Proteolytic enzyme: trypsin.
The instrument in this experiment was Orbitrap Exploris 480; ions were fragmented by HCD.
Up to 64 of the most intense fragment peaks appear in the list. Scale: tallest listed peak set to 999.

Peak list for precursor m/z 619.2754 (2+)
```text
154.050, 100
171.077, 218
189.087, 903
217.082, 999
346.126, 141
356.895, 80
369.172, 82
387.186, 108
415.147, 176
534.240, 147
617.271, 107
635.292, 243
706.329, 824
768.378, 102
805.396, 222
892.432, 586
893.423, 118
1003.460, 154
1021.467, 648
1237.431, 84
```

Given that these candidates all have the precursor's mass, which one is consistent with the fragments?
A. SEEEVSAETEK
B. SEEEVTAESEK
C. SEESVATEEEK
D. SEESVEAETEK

C fits best.

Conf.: 99%
Explained peaks:
mz,ion
189.087,a2
217.082,b2
346.126,b3
387.186,y3-H2O
415.147,b4-H2O
534.240,y4
617.271,y5-H2O
635.292,y5
706.329,y6
805.396,y7
892.432,y8
1003.460,y9-H2O
1021.467,y9